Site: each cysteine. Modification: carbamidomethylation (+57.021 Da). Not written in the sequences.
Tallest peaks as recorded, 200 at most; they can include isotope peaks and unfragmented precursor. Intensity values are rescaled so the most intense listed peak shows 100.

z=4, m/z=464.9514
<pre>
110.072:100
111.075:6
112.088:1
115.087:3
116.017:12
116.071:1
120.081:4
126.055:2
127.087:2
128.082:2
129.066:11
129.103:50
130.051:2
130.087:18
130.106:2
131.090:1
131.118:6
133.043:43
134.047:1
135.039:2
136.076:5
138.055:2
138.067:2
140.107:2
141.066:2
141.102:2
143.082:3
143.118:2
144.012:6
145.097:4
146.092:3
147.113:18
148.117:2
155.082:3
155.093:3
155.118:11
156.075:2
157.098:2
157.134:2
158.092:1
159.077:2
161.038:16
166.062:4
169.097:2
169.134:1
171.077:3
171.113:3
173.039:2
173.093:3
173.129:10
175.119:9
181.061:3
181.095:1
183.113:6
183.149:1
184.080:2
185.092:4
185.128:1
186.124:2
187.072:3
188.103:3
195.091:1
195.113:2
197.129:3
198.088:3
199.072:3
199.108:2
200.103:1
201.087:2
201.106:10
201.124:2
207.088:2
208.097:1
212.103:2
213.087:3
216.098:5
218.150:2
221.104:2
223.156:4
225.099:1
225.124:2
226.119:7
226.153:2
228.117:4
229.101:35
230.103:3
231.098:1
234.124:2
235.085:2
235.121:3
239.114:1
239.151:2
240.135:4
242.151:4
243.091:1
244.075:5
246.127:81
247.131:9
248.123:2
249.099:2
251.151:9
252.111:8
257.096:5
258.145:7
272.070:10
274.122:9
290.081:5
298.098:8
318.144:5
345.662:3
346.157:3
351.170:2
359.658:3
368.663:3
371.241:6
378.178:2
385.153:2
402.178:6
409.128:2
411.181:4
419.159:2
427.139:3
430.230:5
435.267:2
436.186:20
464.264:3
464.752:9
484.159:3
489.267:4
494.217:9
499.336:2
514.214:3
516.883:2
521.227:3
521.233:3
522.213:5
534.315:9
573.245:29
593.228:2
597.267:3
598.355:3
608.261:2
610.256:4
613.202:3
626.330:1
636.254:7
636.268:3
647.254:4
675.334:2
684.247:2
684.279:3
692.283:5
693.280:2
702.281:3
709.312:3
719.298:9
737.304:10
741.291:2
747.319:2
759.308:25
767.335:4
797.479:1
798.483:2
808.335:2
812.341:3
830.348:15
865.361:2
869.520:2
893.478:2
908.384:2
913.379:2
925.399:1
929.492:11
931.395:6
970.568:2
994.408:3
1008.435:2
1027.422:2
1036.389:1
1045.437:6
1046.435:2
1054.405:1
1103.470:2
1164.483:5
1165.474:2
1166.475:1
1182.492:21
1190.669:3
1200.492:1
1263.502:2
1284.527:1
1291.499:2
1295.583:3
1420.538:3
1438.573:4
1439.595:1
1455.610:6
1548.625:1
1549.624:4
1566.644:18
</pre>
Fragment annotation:
- y1, 147.11
- y3, 436.19
- y4, 573.25
- y6, 759.31
- y7, 830.35
- y8, 931.40
- y9, 1045.44
- y10, 1182.49
- y11, 1295.58
- y12, 1455.61
- b2, 274.12
- b3, 402.18
- y1-H2O, 129.10
- y1-NH3, 130.09
- y2-H2O, 258.15
- y3-NH3, 419.16
- y5-H2O, 684.28
- y8-H2O, 913.38
- y9-H2O, 1027.42
- y9-H2O++, 514.21
- y10-H2O, 1164.48
- y12-NH3, 1438.57
- y12-H2O++, 719.30
- y13-NH3, 1566.64
- b3-NH3, 385.15
- b7-H2O, 908.38
- a1, 133.04
- a2, 246.13
- internal AG, 129.07
- internal TA-CO, 145.10
- internal TA-H2O, 155.08
- internal GE-CO, 159.08
- internal TA, 173.09
- internal GE, 187.07
- internal NT-CO, 188.10
- internal NT-H2O, 198.09
- internal NT, 216.10
- internal LH-CO, 223.16
- internal LQ, 242.15
- internal LH, 251.15
- internal HN, 252.11
- internal CE-H2O, 272.07
- internal CE, 290.08
- internal HC, 298.10
- internal EHC-H2O, 409.13
- internal CLH, 411.18
- internal EHC, 427.14
- internal GEHC, 484.16
- imm(H), 110.07
- imm(H) iso1, 111.08
- y1-H2O iso1, 130.11
- y1-NH3 iso1, 131.09
- a1 iso1, 134.05
- y1 iso1, 148.12
- a2 iso1, 247.13
- y9 iso1, 1046.44
Proposed peptide: CLQCLHNTAGEHCEK
Match confidence: 0.99
Modifications: only the fixed ones; Mass error: +0.1 ppm; Bonds covered: 11 of 14; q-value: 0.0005; Observed mass: 1855.776 Da; Residues the ladder does not order: C1-L2, G10-E11, C13-E14

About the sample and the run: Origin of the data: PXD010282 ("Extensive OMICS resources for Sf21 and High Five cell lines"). Species in the dataset: Spodoptera frugiperda and Trichoplusia ni. Conditions of this sample: strain: Sf21; material: cells; extract: tryptic peptides, high pH reversed-phase prefractionated; method: MaxQuant Andromeda peak list, HCD FTMS. Protein cleavage by trypsin. Fragment m/z values are singly charged equivalents where a charge could be assigned, and as recorded otherwise.